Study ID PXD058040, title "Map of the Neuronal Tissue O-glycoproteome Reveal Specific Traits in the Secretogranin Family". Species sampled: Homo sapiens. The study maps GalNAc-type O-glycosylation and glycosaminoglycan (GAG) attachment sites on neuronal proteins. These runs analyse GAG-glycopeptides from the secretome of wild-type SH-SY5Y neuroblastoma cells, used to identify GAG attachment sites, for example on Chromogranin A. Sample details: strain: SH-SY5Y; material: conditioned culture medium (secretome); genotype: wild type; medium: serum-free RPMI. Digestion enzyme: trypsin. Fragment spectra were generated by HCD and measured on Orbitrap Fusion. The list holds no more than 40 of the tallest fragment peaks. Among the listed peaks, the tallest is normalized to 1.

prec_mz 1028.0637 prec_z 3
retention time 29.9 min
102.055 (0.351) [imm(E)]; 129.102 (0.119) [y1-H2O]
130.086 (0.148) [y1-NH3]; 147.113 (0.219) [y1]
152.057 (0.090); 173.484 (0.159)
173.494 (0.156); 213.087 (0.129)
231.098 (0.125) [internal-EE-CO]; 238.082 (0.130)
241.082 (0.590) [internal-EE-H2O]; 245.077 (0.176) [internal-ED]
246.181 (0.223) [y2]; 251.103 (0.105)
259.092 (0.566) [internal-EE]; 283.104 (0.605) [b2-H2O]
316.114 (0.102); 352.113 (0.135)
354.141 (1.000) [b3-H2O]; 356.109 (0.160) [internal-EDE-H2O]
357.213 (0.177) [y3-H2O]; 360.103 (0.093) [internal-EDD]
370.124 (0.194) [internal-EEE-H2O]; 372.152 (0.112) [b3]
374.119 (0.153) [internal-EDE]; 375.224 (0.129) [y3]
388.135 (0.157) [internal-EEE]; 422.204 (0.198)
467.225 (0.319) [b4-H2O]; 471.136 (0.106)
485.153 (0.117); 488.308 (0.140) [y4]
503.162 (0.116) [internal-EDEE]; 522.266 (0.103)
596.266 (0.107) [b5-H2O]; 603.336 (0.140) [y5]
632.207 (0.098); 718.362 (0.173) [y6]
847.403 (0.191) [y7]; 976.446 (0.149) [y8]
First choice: E[Carbamidomethyl]NAIEDEEEEEEEDDDEEEDDLEVK
Certainty: 20%
Also possible: [Carbamidomethyl]-ENAIEDEEEEEEEDDDEEEDDLEVK (confidence 5%)
Same sequence; the site is what is uncertain.
Precursor neutral mass: 3081.169 Da